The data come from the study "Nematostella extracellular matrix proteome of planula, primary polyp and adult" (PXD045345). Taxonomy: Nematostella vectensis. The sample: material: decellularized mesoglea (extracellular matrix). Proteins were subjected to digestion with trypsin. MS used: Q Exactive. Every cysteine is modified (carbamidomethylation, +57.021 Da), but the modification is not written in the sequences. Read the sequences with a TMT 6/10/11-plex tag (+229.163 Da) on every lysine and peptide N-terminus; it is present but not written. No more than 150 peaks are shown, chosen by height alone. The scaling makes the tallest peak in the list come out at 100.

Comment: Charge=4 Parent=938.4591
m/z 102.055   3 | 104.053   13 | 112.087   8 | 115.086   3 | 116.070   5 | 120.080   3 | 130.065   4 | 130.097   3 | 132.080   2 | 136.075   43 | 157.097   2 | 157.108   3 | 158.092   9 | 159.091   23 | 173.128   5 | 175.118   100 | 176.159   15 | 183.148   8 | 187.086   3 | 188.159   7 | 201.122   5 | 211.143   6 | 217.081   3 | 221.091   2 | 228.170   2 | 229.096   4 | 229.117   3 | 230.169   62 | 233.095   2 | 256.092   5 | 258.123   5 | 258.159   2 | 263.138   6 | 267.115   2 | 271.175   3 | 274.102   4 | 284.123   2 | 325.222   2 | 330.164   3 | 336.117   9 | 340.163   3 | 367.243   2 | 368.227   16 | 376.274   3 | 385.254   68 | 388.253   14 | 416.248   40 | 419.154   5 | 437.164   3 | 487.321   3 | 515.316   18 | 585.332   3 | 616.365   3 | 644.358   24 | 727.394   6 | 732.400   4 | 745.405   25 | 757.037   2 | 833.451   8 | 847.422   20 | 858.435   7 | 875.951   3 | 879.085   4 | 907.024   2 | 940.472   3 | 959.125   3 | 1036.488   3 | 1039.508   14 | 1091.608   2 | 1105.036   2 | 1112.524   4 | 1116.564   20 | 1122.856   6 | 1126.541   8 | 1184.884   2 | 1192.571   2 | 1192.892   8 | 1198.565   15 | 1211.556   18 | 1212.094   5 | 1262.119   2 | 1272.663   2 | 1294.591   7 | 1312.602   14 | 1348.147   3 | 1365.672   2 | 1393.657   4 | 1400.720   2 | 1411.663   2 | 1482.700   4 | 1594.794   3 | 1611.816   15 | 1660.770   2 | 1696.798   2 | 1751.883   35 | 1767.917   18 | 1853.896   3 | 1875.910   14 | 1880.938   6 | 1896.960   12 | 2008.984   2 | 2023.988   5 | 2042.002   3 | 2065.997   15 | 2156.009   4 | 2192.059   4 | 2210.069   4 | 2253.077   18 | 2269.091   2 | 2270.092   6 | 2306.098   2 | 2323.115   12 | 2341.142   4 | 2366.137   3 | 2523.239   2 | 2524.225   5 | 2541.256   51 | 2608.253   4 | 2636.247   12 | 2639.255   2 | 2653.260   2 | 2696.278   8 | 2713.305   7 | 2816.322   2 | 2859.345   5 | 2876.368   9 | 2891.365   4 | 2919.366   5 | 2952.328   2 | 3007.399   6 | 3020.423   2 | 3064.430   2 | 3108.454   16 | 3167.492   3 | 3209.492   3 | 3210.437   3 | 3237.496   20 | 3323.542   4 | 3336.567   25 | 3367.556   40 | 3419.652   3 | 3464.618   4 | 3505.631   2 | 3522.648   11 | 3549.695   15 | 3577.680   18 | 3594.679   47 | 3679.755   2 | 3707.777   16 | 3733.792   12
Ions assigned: 175.118 y1+; 385.254 y3+; 230.169 cleaved tag; 136.075 imm(Y); 416.248 b1+; 745.405 b4+; 644.358 b3+; 159.091 imm(W); 1116.564 y10+; 847.422 y22+++; 3237.496 b26+; 1211.556 b8+; 515.316 b2+; 1767.917 y15+; 368.227 y3-NH3+; 2065.997 y18-NH3+; 1611.816 y14+; 1312.602 b9+; 388.253 a1+; 1039.508 b6+; 1875.910 precursor++; 104.053 imm(M); 1896.960 y16+; 2323.115 y20-NH3+; 158.092 y1-NH3+; 336.117 int. YGD; 112.087 imm(R-NH3); 1126.541 y19-NH3++; 833.451 y7+; 183.148 int. PL-CO; 1192.892 b29+++; 1294.591 b9-H2O+; 858.435 b5-H2O+; 211.143 int. PL; 727.394 b4-H2O+; 1122.856 b27+++; 173.128 int. TV-CO; 256.092 int. GDT-H2O; 258.123 int. AW; 2524.225 y22-NH3+ isotope; 201.122 int. TV; 879.085 b20+++; 1112.524 y29+++; 1393.657 b10-H2O+; 732.400 y6+; 1482.700 b11+; 274.102 int. GDT; 487.321 a2+; 271.175 y2-NH3+; 157.108 y1-H2O+; 875.951 y15-NH3++; 229.117 int. VE; 616.365 a3+; 102.055 imm(E); 330.164 int. VET; 940.472 y16-NH3++; 437.164 int. YGDT; 217.081 int. DT; 1348.147 y24-NH3++; 1594.794 y14-NH3+; 1036.488 y27+++; 959.125 y25+++; 120.080 imm(F); 585.332 y5+; 1272.663 y11+; 1262.119 y22-NH3++; 1400.720 y12+; 221.091 int. YG; 1411.663 b10+; 284.123 int. PGE; 757.037 y19+++; 2269.091 y19+; 2523.239 y22-NH3+; 2008.984 y17-NH3+; 367.243 y3-H2O+; 233.095 int. TM
Best candidate: WVETMYGDTVAWGEERPNQRPGETFAEPLR
Estimated probability: 0.99
Monoisotopic mass: 3749.8099 Da
Bonds covered: 22 of 29
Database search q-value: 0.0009
Neutral mass: 3749.807 Da